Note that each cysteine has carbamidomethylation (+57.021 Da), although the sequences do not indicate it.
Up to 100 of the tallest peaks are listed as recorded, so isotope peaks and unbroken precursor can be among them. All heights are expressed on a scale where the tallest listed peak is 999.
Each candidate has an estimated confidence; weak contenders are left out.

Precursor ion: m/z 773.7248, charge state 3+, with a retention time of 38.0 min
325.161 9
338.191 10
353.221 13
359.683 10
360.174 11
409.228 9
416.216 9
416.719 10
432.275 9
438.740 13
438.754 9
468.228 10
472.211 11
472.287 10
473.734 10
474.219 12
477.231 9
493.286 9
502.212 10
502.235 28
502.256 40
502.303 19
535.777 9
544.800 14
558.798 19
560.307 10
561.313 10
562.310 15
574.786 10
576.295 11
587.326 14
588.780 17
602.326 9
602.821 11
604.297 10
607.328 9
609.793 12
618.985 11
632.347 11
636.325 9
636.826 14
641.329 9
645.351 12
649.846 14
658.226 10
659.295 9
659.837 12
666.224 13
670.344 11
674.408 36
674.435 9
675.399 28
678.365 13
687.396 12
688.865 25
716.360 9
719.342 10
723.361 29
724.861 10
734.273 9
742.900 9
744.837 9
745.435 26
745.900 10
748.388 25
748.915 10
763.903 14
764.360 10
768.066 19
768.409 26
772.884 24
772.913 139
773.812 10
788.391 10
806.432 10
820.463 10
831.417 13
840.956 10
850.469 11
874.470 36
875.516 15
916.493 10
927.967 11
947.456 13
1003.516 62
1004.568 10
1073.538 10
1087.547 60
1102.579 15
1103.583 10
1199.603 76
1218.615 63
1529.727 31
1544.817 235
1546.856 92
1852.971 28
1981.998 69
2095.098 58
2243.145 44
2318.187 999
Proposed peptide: SHIEHNLDGLTVEEALEKER (good)
Modifications: none; Calculated monoisotopic mass: 2318.1503 Da; Matched intensity: 19%; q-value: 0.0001; Measured neutral mass: 2318.153 Da; Order taken from the database: S1-H2, N6-L7, A15-R20
Explained peaks: 338.191 b_3; 416.216 b_7^2; 416.719 b_7^2 iso1; 473.734 b_8^2; 502.235 b_9^2; 502.256 y_8^2; 576.295 a_5; 602.326 y_10^2; 604.297 b_5; 649.846 y_11-18^2; 678.365 y_12-18^2; 723.361 b_13^2; 745.435 y_6; 768.066 prec-17^3; 831.417 b_7; 874.470 y_7; 1003.516 y_8; 1102.579 y_9; 1103.583 y_9 iso1; 1199.603 b_11-18; 1852.971 y_16; 1981.998 y_17; 2095.098 y_18

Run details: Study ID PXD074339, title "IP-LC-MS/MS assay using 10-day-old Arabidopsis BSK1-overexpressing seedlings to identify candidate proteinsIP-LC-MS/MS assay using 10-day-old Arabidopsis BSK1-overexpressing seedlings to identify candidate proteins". The material is from Arabidopsis thaliana. Sample conditions: material: seedlings; time: 10 days; extract: anti-GFP immunoprecipitation. Protease: trypsin. Fragmentation: CID; instrument: timsTOF Pro.